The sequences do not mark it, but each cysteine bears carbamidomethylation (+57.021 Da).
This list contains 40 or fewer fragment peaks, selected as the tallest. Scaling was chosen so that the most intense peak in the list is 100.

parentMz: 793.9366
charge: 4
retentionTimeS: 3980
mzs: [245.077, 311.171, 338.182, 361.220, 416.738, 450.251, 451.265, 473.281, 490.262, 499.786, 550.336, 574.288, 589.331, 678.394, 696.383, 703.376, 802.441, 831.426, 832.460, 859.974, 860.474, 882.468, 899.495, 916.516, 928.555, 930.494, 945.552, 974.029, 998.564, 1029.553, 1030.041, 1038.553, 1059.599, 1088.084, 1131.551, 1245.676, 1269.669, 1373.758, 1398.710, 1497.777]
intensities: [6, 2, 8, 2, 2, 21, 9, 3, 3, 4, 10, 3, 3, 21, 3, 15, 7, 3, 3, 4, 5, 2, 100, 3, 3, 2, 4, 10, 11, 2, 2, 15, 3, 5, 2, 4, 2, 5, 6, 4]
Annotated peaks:
245.077 internal DE
311.171 internal PVN
338.182 b3
361.220 y3
416.738 b8^2
450.251 y8^2
451.265 b4
473.281 b9^2
490.262 y4
499.786 y9^2
550.336 b5
574.288 internal PTFID
589.331 y5
678.394 b6
696.383 internal PGLNWK
703.376 y6
802.441 y7
859.974 b15^2
860.474 b15^2 isotope
882.468 y8-17
899.495 y8
916.516 b16^2
945.552 b9
974.029 b17^2
998.564 y9
1029.553 b18-18^2
1030.041 b18-17^2
1038.553 b18^2
1059.599 b10
1088.084 b19^2
1245.676 b11
1373.758 b12
Peptide candidates:
  LSHIVQPGLNWKPTFIDEVVPVNVESVR, high, 99%
PTMs: none; Elemental formula: C146H230N38O41; Precursor error: +2.9 ppm; Matched intensity: 92%; Bonds covered: 20 of 27; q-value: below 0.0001; Measured neutral mass: 3171.717 Da

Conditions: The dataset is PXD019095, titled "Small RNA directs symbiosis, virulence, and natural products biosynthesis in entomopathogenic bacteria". Sample origin: Photorhabdus laumondii. Digested with trypsin. MS/MS acquired on Q Exactive.